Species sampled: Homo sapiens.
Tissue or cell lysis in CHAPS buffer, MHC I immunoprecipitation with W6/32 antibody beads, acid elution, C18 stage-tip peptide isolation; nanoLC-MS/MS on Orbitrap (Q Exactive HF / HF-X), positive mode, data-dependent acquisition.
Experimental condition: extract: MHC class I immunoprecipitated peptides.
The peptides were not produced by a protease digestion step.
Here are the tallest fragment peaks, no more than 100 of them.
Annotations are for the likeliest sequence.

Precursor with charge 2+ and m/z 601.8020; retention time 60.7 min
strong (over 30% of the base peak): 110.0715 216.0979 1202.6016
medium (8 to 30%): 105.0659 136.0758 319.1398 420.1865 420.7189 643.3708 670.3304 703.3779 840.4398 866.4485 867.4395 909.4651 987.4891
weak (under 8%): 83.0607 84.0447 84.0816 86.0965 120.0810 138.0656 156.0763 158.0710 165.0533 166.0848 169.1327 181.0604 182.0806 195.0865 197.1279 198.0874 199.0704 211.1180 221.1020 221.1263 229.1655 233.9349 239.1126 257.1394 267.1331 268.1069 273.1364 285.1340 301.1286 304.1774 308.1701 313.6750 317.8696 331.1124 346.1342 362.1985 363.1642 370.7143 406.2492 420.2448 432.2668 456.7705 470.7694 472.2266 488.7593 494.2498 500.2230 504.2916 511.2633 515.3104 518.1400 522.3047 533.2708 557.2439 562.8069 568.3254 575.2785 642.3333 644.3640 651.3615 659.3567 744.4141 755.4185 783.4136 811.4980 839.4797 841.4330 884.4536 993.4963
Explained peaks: 110.0715 is imm. H, 216.0979 is b2, 703.3779 is y6, 319.1398 is y2, 866.4485 is b8-H2O, 840.4398 is y7, 670.3304 is b6, 420.7189 is y7^2+, 420.1865 is y3, 136.0758 is imm. Y, 987.4891 is y8, 867.4395 is b8-NH3, 557.2439 is b5, 783.4136 is b7, 239.1126 is int(TH), 884.4536 is b8, 285.1340 is int(FH), 120.0810 is imm. F, 86.0965 is imm. L/I, 500.2230 is b4, 472.2266 is a4, 182.0806 is y1, 308.1701 is int(HGL), 363.1642 is b3, 199.0704 is b2-NH3, 533.2708 is y4, 642.3333 is a6, 257.1394 is int(FH-CO), 301.1286 is y2-H2O, 511.2633 is b9^2+, 198.0874 is b2-H2O, 211.1180 is int(TH-CO), 195.0865 is int(HG), 755.4185 is a7, 494.2498 is y8^2+, 84.0447 is imm. Q-NH3, 221.1020 is int(TH-H2O), 346.1342 is b3-NH3
Rank 1: SQFHGLITHY (very strong)
Molecular formula: C56H79N15O15
Calculated monoisotopic mass: 1201.5880 Da
Bond coverage: 8 of 9
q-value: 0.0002